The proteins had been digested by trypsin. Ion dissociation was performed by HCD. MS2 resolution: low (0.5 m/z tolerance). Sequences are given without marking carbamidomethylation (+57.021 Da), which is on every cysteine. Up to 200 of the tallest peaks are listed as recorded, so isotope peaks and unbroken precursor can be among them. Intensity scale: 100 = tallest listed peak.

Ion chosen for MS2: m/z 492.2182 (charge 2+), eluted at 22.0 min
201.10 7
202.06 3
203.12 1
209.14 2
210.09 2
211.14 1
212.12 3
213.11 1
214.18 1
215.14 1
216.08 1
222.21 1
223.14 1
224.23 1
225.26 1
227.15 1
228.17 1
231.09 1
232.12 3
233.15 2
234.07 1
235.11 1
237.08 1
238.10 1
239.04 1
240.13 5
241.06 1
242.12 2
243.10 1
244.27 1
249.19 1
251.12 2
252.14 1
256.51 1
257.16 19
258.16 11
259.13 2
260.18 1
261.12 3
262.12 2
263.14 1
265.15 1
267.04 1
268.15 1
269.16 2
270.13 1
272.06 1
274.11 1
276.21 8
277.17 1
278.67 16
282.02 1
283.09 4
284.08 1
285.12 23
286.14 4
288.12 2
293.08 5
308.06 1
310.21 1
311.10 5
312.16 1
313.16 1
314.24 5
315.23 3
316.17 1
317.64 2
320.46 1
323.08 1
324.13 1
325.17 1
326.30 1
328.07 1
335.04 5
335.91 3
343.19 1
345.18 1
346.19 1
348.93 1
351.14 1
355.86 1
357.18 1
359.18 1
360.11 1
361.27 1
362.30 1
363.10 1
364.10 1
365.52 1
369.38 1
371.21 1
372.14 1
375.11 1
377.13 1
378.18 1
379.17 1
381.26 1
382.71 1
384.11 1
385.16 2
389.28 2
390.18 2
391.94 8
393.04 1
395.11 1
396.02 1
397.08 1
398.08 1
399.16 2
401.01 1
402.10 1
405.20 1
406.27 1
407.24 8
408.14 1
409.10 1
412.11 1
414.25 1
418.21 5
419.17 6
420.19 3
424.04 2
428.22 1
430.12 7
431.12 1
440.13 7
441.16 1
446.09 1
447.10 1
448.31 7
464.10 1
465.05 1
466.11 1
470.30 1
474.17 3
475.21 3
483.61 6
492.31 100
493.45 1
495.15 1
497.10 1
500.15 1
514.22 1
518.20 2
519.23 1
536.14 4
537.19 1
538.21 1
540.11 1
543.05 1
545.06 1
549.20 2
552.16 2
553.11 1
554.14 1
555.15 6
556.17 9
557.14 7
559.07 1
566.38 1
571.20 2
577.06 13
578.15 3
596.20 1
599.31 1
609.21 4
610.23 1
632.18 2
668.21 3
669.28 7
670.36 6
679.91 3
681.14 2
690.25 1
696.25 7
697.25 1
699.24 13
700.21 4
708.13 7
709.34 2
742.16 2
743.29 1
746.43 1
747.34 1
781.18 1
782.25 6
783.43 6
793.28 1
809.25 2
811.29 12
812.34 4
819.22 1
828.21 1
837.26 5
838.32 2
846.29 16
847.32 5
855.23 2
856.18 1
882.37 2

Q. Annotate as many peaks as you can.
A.
- a2, 257.16
- y2, 276.21
- b2, 285.12
- y3, 407.24
- y3 iso1, 408.14
- b3-H2O, 430.12
- b3-H2O iso1, 431.12
- b3, 448.31
- y4, 536.14
- y4 iso1, 537.19
- b4, 577.06
- b4 iso1, 578.15
- y5, 699.24
- y5 iso1, 700.21
- b5, 708.13
- b6, 837.26
- b6 iso1, 838.32
- y6, 846.29
- y6 iso1, 847.32

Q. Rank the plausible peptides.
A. HFYEMEK 99%

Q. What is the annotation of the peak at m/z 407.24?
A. Identity of m/z 407.24: y3 - the last 3 residues (MEK), charge 1+.

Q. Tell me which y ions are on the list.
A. y2, y3, y4, y5 and y6.

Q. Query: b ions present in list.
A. b2, b3, b4, b5 and b6.